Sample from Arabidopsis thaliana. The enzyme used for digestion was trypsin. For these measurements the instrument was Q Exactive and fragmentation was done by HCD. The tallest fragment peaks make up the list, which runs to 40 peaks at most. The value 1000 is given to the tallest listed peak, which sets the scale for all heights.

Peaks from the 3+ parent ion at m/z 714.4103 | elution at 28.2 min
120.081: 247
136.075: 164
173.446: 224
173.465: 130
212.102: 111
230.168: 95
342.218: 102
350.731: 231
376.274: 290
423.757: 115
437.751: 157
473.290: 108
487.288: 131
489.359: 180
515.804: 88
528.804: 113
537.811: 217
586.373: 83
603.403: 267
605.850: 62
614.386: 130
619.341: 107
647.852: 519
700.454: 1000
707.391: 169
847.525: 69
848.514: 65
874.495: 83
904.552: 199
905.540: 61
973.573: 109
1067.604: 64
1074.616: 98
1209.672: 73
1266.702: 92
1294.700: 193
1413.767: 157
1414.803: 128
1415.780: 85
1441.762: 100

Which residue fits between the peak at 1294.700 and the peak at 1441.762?
A gap of 147.062 fits phenylalanine (F), residue mass 147.068.

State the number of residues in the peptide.
Its length is 14 residues.

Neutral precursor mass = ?
By the relation M = (m/z − 1.00728) × 3, M is 2140.209 Da.

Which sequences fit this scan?
#1 (+229.16)-RVEPYVTYGFPNLK(+229.16) | near certain, 99%

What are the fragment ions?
{"700.454": "y4", "647.852": "b9++", "376.274": "y1", "603.403": "y3", "120.081": "imm F", "350.731": "y4++", "537.811": "b7++", "904.552": "y6", "1294.700": "b9", "489.359": "y2", "707.391": "y10-NH3++", "136.075": "imm Y", "437.751": "b5++", "1413.767": "y10-NH3", "487.288": "b6++", "614.386": "b3", "528.804": "b7-H2O++", "212.102": "PN internal", "973.573": "b6", "619.341": "b8++", "342.218": "y4-NH3++", "1441.762": "b10", "1074.616": "b7", "230.168": "whole tag", "1266.702": "a9", "586.373": "y3-NH3", "874.495": "b5", "847.525": "y5", "1067.604": "y7"}

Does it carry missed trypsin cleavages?
1 left uncut: after R1.